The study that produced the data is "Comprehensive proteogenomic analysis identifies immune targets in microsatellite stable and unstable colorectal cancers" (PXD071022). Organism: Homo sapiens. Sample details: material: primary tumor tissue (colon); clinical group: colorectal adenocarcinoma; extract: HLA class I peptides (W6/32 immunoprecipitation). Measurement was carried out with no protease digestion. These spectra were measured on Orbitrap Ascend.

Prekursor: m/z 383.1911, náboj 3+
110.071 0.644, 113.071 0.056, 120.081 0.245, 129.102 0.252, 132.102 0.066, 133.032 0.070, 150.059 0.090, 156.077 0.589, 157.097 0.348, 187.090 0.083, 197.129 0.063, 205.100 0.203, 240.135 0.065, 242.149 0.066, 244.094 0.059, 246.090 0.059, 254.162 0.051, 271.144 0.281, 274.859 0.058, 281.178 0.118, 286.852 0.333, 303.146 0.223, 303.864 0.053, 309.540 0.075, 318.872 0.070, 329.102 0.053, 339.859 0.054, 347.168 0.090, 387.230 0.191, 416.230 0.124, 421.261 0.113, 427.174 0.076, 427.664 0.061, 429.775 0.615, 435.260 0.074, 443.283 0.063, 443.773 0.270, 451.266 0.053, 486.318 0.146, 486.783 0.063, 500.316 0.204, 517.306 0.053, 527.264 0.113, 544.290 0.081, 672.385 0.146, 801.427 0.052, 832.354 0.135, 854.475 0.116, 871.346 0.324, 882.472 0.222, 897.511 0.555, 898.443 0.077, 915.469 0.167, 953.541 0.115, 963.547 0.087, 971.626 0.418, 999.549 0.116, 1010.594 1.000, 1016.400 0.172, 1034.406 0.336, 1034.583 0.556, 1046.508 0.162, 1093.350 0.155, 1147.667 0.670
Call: TMNEKQLFH
Confidence: firm, 99%
Chemical formula: C50H78N14O15S | Calculated monoisotopic mass: 1146.5492 Da | Cleavages seen: 8 of 8 | Protein: Protein mono-ADP-ribosyltransferase PARP14 (PARP14, Q460N5) | Protein positions: 1674-1682 | Species: Homo sapiens | Observed mass: 1146.551 Da | Residues whose order the peaks leave open: none
Peak annotations:
ion	m/z
imm. H	110.071
imm. F	120.081
y1	156.077
a2	205.100
y2	303.146
y3	416.230
y4-NH3	527.264
y4	544.290
y5	672.385
y6	801.427
y7-NH3	898.443
y7	915.469
y8	1046.508